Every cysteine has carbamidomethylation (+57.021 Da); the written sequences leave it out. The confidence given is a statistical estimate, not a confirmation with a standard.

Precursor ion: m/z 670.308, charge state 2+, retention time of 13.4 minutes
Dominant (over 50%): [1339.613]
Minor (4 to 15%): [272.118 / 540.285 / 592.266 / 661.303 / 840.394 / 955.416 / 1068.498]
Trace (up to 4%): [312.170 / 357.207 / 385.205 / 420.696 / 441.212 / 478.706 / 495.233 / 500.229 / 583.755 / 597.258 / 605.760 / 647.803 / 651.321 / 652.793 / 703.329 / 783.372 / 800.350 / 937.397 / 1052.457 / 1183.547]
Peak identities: y2 +RH at 312.170 | y3 +E at 441.212 | y4 +V at 540.285 | y6 +NE at 783.372 | y7 +G at 840.394 | y7 2+ at 420.696 | y8 +D at 955.416 | y9 +L at 1068.498 | y10 +D at 1183.547 | y10 2+ at 592.266 | b3 +GVD at 272.118 | b4 +L at 385.205 | b5 +D at 500.229 | b8 +GNE at 800.350 | y5-H2O at 651.321 | y8-H2O at 937.397 | y10-NH3 2+ at 583.755 | precursor-H2O 2+ at 661.303 | precursor at 1339.613
Assignment: GVDLDGNEVERH
Probability: 0.99
Modified residues: none
Monoisotopic mass: 1338.6164 Da
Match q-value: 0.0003
Observed mass: 1338.601 Da
Order not fixed by the main ion series: G1-V2, N7-E8, R11-H12

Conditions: For digestion, trypsin was used.